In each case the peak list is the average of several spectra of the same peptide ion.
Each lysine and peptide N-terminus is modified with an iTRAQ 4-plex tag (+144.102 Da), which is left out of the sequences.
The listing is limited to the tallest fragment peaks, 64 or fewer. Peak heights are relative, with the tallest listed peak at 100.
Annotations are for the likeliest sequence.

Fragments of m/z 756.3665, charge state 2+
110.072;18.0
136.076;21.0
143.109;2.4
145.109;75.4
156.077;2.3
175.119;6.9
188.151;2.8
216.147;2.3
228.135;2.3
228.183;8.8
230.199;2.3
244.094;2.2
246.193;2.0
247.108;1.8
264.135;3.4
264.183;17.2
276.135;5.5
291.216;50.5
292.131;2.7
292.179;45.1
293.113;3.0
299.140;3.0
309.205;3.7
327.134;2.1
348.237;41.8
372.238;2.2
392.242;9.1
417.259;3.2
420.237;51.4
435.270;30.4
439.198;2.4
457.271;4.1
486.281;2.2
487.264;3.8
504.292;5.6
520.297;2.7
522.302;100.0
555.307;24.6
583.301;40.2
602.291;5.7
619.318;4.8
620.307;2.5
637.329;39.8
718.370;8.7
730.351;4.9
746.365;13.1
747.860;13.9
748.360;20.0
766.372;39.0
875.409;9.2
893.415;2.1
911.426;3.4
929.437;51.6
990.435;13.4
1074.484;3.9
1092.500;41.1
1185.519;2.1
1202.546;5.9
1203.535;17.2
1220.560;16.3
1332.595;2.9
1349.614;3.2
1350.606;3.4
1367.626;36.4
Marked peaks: {"136.08": "imm(Y)", "145.11": "tag ion", "264.14": "internal-QY-CO", "264.18": "a1", "291.22": "y1", "292.13": "internal-QY", "292.18": "b1", "293.11": "internal-YE", "299.14": "internal-YY-CO", "327.13": "internal-YY", "348.24": "y2", "392.24": "a2", "417.26": "y3-H2O", "420.24": "b2", "435.27": "y3", "504.29": "y4-H2O", "522.30": "y4", "555.31": "a3", "583.30": "b3", "619.32": "y5-H2O", "620.31": "y5-NH3", "637.33": "y5", "718.37": "a4", "746.37": "b4", "747.86": "precursor-NH3 2+", "748.36": "y6-H2O", "766.37": "y6", "875.41": "b5", "911.43": "y7-H2O", "929.44": "y7", "990.44": "b6", "1074.48": "y8-H2O", "1092.50": "y8", "1202.55": "y9-H2O", "1220.56": "y9"}
Peptide matches:
- FQYYEDSSGK (0.99)
Calculated mass: 1510.7184 Da; Cleavages seen: 9 of 9; Residues whose order the peaks leave open: none

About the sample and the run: Sample species: Plasmodium falciparum. Fragmentation technique: HCD.